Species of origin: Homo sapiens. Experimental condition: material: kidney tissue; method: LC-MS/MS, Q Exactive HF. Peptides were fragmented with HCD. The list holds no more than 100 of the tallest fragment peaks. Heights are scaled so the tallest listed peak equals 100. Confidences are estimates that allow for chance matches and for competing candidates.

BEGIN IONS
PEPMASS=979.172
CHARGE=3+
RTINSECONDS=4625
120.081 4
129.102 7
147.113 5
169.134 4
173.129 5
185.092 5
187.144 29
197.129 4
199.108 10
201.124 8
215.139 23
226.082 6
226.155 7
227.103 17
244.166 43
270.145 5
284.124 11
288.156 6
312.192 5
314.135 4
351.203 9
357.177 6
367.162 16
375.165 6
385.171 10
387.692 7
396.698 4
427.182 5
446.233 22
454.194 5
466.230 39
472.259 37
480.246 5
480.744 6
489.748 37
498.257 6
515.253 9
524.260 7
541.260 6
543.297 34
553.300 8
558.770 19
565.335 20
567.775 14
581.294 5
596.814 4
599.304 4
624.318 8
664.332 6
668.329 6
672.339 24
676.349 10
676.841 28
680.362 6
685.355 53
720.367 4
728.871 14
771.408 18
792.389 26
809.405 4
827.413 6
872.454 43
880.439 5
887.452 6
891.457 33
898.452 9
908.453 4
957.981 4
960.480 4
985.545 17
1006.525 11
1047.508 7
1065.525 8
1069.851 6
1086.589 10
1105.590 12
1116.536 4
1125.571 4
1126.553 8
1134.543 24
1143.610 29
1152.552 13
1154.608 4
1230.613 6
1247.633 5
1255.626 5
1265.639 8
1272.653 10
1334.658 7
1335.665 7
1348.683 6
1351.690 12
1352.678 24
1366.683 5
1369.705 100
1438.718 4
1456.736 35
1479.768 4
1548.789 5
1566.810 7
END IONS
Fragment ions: 147.113 is y1; 244.166 is y2; 472.259 is y4; 543.297 is y5; 672.339 is y6; 771.408 is y7; 872.454 is y8; 985.545 is y9; 1086.589 is y10; 1143.610 is y11; 1272.653 is y12; 1369.705 is y13; 685.355 is y13²⁺; 1456.736 is y14; 728.871 is y14²⁺; 215.139 is b2; 312.192 is b3; 565.335 is b6; 680.362 is b7; 1006.525 is b10; 1105.590 is b11; 1366.683 is b14; 1479.768 is b15; 1566.810 is b16; 129.102 is y1-H2O; 226.155 is y2-H2O; 1255.626 is y12-NH3; 1351.690 is y13-H2O; 1352.678 is y13-NH3; 676.349 is y13-H2O²⁺; 676.841 is y13-NH3²⁺; 1438.718 is y14-H2O; 197.129 is b2-H2O; 1348.683 is b14-H2O; 1548.789 is b16-H2O; 187.144 is a2; 173.129 is internal SL-CO; 185.092 is internal SP; 199.108 is internal PT; 201.124 is internal SL; 227.103 is internal PE; 270.145 is internal SSL-H2O; 284.124 is internal PEG; 288.156 is internal SSL; 314.135 is internal DPT; 351.203 is internal PPGV; 385.171 is internal PEGT; 466.230 is internal PPGVD; 498.257 is internal PEGTL; 599.304 is internal PEGTLT
Match: TLPPGVDPTQVSSSLSPEGTLTVEAPMPK
Certainty: 0.99
Formula: C128H211N31O45S
Calculated mass: 2934.4896 Da
Cleavages seen: 20 of 28
Protein match: Heat shock protein beta-1 (HSPB1, P04792)
Residues: 143-171